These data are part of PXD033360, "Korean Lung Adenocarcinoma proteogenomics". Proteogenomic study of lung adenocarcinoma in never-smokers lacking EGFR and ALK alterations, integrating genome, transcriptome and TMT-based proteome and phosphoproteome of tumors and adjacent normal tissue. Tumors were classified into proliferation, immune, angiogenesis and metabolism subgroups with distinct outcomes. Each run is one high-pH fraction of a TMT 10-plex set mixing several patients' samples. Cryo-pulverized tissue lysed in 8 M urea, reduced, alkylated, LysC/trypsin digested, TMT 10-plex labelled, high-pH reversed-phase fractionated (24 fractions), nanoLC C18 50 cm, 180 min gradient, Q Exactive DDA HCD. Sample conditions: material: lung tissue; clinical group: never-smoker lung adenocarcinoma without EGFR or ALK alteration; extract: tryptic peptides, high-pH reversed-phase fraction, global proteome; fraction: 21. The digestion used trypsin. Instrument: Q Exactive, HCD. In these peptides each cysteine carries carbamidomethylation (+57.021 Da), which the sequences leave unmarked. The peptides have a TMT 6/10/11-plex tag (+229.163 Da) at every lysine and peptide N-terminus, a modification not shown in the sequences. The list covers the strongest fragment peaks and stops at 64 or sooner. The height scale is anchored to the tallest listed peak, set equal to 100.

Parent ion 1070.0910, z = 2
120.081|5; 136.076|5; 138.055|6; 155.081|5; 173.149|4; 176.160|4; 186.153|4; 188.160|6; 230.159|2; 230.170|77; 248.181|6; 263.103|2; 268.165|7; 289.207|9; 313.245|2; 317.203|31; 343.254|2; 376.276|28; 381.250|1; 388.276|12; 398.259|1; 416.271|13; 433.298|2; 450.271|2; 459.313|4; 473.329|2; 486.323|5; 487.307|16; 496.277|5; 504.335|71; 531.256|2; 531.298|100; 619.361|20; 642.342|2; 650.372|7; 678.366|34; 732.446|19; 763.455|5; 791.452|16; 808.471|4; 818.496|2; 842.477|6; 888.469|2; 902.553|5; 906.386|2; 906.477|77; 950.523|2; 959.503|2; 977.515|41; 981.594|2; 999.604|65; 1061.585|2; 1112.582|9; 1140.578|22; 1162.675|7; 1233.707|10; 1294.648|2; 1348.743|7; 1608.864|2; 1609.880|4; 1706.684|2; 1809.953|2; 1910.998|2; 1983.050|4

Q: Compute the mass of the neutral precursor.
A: 2138.167 Da = 2 × (m/z − 1.00728).

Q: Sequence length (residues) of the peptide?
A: It contains 15 residues.

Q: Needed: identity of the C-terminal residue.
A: Lysine (K)

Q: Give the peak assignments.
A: b3 = 531.30 | whole tag = 230.17 | b6 = 906.48 | y2 = 504.34 | y7 = 999.60 | b7 = 977.52 | b4 = 678.37 | b1 = 317.20 | y1 = 376.28 | b8 = 1140.58 | y3 = 619.36 | y4 = 732.45 | b5 = 791.45 | y2-NH3 = 487.31 | b2 = 416.27 | a2 = 388.28 | y9 = 1233.71 | a8 = 1112.58 | a1 = 289.21 | a4 = 650.37 | y10 = 1348.74 | y8 = 1162.68 | internal-PGI = 268.17 | internal-PGILD = 496.28 | Y immonium = 136.08 | internal-PG = 155.08 | y6 = 902.55 | a5 = 763.46 | y2-H2O = 486.32 | F immonium = 120.08 | precursor-NH3^2 = 1061.59 | b6-H2O = 888.47 | b10 = 1294.65 | y7-H2O = 981.59 | internal-DF = 263.10 | b7-H2O = 959.50 | b2-H2O = 398.26 | internal-PGIL = 381.25

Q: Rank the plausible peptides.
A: SVDFLDAYPGILDQK
How sure: 0.99

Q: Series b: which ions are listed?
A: b1, b2, b3, b4, b5, b6, b7, b8 and b10.

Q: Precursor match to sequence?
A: Against the calculated m/z of 1070.0905, the error is +0.4 ppm.